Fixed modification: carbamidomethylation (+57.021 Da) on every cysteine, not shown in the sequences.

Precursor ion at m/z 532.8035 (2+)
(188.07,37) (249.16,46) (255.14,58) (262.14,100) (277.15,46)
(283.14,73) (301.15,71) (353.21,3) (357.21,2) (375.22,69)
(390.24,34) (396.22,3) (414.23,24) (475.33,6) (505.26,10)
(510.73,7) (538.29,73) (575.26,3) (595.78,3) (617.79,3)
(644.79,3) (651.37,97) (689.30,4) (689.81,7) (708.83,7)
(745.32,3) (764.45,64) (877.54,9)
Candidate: (+43.01)-GSLILYLDK
Confidence in the match: fairly high, 85%
Not ruled out: other (very low, 15%)
Modified residues: carbamylation on the N-terminus
Intensity explained: 88%
Cleavages seen: 6 of 8
Precursor neutral mass: 1063.592 Da
Order not fixed by the main ion series: G1-S2, D8-K9
Explained peaks: 188.07 = b2, 249.16 = LY-CO internal, 262.14 = y2, 277.15 = LY internal, 283.14 = b3-H2O, 301.15 = b3, 357.21 = y3-H2O, 375.22 = y3, 390.24 = ILY internal, 396.22 = b4-H2O, 414.23 = b4, 505.26 = LYLD internal, 538.29 = y4, 651.37 = y5, 764.45 = y6, 877.54 = y7

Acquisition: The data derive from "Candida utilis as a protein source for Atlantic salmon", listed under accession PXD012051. Material from Salmo salar was analysed. Sample conditions: material: blood plasma. The digestion used trypsin. Instrument used: Q Exactive.